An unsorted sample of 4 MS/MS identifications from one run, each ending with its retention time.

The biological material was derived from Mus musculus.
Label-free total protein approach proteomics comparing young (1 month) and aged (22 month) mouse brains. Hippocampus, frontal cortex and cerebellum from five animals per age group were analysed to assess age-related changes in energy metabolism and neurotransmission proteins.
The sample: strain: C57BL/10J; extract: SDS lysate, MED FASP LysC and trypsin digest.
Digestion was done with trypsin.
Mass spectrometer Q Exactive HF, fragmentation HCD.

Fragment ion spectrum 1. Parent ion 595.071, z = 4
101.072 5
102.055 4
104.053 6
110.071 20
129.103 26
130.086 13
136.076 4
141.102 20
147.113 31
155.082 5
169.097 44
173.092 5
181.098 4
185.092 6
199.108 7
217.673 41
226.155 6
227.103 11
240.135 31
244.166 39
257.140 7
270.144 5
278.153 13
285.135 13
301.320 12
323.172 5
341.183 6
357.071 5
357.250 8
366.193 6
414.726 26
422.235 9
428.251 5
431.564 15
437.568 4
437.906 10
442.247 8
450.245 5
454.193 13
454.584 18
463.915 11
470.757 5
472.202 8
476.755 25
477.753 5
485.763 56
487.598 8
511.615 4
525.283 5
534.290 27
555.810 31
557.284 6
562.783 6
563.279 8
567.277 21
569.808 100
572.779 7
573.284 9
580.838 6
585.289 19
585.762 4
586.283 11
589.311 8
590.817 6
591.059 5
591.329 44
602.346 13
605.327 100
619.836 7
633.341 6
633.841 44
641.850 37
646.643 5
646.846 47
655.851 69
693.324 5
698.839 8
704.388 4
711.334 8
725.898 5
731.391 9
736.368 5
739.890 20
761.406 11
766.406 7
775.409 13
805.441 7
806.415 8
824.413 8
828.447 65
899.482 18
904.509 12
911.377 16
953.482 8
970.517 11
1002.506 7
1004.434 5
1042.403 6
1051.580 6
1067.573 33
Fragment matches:
102.055  E immonium
129.103  y1-H2O
130.086  y1-NH3
141.102  int(PA-CO)
147.113  y1
155.082  int(AT-H2O)
169.097  int(PA)
173.092  int(AT)
181.098  int(TP-H2O)
185.092  int(SP)
199.108  int(TP)
226.155  y2-H2O
227.103  int(PE)
240.135  int(PAA)
244.166  y2
270.144  int(ATP)
341.183  int(PAAT)
357.250  y3
414.726  y8^2
437.568  b15^3
442.247  b10^2
450.245  y9^2
472.202  int(PESGT)
476.755  b11-H2O^2
485.763  b11^2
525.283  b12-H2O^2
534.290  b12^2
569.808  b13^2
585.289  int(PESGTI)
590.817  parent-NH3^4
602.346  y6
605.327  b14^2
646.846  b15-H2O^2
655.851  b15^2
731.391  y7
739.890  b17^2
766.406  b18-H2O^2
775.409  b18^2
828.447  y8
899.482  y9
970.517  b11
1002.506  b23-NH3^2
1067.573  b12
Match: ARRAASAAGASPAATPAAPESGTIPK [confident]
RT: 38.1 min

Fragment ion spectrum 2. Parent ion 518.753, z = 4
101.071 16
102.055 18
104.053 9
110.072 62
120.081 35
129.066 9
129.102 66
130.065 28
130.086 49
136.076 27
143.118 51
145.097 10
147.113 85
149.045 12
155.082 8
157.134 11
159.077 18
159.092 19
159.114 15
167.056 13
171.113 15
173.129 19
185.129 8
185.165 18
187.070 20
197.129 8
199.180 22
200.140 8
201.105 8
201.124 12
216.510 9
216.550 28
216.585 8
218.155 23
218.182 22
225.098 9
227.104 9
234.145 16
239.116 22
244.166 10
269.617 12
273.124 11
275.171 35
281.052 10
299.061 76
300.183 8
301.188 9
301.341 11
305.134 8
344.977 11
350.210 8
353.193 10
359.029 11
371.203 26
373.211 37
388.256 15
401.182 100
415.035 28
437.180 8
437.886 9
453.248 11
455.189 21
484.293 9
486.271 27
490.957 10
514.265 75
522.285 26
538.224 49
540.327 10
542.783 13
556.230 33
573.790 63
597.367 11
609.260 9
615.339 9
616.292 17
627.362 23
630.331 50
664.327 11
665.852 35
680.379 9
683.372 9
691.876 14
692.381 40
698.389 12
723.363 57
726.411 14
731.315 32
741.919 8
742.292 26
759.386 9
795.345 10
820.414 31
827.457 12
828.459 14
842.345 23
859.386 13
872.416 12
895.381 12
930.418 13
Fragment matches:
102.055  E immonium
110.072  H immonium
129.102  y1-H2O
130.086  y1-NH3
147.113  y1
200.140  y2-H2O
201.124  y2-NH3
239.116  b2
244.166  y5^2
269.617  b5-H2O^2
275.171  y3
305.134  b6-H2O^2
388.256  y4
437.180  b4-H2O
455.189  b4
522.285  y10^2
538.224  b5-H2O
556.230  b5
573.790  y11^2
609.260  b6-H2O
630.331  y12^2
665.852  y13^2
723.363  y14^2
742.292  b7
Match: HTSETADALCPRCAEVIGAK [confident]
RT: 60.7 min

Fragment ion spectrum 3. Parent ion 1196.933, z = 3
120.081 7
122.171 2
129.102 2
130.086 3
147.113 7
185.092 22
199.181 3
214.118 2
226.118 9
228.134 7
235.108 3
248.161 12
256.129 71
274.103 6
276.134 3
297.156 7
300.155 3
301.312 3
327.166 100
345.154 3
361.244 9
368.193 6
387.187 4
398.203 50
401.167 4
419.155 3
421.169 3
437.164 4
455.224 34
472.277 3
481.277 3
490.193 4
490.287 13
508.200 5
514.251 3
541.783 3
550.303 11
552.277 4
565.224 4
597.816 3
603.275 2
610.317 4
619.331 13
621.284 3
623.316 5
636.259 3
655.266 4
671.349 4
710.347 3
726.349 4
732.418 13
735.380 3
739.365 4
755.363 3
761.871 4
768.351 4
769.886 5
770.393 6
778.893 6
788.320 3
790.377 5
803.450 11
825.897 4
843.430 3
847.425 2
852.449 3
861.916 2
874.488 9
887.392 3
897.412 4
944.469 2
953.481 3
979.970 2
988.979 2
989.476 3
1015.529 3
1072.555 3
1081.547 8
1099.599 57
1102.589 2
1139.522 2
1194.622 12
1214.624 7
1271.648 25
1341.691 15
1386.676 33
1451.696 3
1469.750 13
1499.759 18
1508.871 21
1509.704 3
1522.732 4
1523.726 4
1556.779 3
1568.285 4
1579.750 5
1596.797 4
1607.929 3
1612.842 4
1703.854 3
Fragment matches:
120.081  F immonium
129.102  y1-H2O
130.086  y1-NH3
147.113  y1
185.092  b2
214.118  int(AAA)
226.118  int(PQ)
228.134  a3
235.108  int(SF)
248.161  y2
256.129  b3
274.103  int(SDA)
276.134  int(FQ)
297.156  int(PQA)
300.155  int(DAL)
327.166  b4
361.244  y3
368.193  int(PQAA)
387.187  int(SDAL)
398.203  b5
401.167  int(IDGD)
421.169  int(FSDA)
437.164  int(SFSD)
455.224  b6
472.277  y4-H2O
481.277  int(PQAAL)
490.287  y4
550.303  y10^2
552.277  b7
597.816  b13^2
610.317  int(PQAALE)
619.331  y5
623.316  b8
671.349  b14^2
710.347  b9
732.418  y6
735.380  b15^2
769.886  b16-H2O^2
770.393  b16-H2O^2+i
778.893  b16^2
803.450  y7
843.430  b17-H2O^2
874.488  y8
979.970  b20-H2O^2
988.979  b20^2
989.476  b20^2+i
1081.547  b12
1099.599  y10
1194.622  b13
1214.624  y11
1271.648  y12
1341.691  b14
1386.676  y13
1469.750  b15
1499.759  y14
1556.779  b16
1612.842  y15
1703.854  b17
Match: [+42.0106]-AAAAAGPASSQRLFQSFSDALIDGDPQAALEELTK [confident]
RT: 105.9 min

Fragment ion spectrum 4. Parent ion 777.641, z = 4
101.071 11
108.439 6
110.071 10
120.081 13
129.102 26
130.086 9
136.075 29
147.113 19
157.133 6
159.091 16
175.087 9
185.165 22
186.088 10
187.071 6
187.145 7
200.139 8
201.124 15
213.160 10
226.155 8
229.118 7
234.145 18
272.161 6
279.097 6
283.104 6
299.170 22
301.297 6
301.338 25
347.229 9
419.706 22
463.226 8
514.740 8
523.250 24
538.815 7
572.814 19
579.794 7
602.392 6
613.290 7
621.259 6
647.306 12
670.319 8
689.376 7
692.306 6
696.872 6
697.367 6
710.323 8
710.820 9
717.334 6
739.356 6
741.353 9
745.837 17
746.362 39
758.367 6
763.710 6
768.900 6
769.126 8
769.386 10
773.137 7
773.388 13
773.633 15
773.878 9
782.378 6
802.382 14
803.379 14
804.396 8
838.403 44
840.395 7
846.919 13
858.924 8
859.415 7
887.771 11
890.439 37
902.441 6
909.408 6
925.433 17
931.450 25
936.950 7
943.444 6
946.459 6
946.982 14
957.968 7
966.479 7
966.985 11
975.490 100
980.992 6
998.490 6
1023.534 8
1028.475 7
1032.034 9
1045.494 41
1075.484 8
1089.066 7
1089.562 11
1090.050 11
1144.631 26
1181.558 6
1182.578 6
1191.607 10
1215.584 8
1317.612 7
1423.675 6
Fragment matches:
101.071  Q immonium
110.071  H immonium
129.102  y1-H2O
130.086  y1-NH3
136.075  Y immonium
147.113  y1
186.088  int(GQ)
201.124  int(LS)
226.155  b2
234.145  y2
347.229  y3
514.740  b9-NH3^2
523.250  b9^2
579.794  b10^2
602.392  y6
647.306  b5
773.137  parent-H2O^4
773.388  parent-NH3^4
773.633  parent-NH3^4+i
773.878  parent-NH3^4+2i
838.403  y15-NH3^2
846.919  y15^2
890.439  y16^2
931.450  b8
946.982  y17^2
966.479  y18-H2O^2
966.985  y18-NH3^2
975.490  y18^2
998.490  b18-H2O^2
1023.534  y9
1028.475  b9-NH3
1032.034  y19^2
1045.494  b9
1089.066  y20^2
1089.562  y20^2+i
Match: KPEEYVGQNIGLSTCRHTAEEYAALLSK [confident]
RT: 86.8 min